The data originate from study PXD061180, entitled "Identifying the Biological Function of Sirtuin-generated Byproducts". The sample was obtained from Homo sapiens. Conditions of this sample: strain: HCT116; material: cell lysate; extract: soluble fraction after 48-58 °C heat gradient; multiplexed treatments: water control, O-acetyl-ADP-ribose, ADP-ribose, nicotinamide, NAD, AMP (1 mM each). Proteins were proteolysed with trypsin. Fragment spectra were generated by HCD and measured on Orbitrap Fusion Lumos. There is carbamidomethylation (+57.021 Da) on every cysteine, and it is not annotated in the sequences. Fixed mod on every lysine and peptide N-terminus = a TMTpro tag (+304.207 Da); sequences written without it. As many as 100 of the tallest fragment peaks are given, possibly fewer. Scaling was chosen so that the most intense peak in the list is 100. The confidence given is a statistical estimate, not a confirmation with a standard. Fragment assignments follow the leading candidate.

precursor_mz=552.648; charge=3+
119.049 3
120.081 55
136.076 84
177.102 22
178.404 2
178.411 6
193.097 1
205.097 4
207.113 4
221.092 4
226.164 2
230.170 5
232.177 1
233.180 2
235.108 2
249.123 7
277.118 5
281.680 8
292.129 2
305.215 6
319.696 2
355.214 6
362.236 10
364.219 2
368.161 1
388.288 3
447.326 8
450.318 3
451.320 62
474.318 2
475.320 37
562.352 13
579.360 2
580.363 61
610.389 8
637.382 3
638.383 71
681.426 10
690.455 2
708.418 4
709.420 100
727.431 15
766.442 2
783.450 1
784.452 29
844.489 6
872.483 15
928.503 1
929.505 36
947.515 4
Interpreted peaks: 451.320 = y1, 226.164 = y1²⁺, 580.363 = y2, 727.431 = y3, 364.219 = y3²⁺, 784.452 = y4, 947.515 = y5, 362.236 = b1, 475.320 = b2, 638.383 = b3, 709.420 = b4, 872.483 = b5, 929.505 = b6, 562.352 = y2-H2O, 281.680 = y2-H2O²⁺, 355.214 = y3-H2O²⁺, 766.442 = y4-H2O, 447.326 = a2, 610.389 = a3, 681.426 = a4, 844.489 = a5, 177.102 = int. GF-CO, 193.097 = int. YG-CO, 205.097 = int. GF, 207.113 = int. YA-CO, 221.092 = int. YG, 235.108 = int. YA, 249.123 = int. FE-CO, 277.118 = int. FE, 292.129 = int. AYG, 368.161 = int. YGF, 120.081 = imm. F, 136.076 = imm. Y, 305.215 = tag ion
Possible identities:
#1 GIYAYGFEK: 0.99
Modified residues: only the fixed ones
Formula: C67[13C]14H120N12[15N]4O20
Share of listed intensity explained: 94%
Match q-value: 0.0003
Residues the ladder does not order: none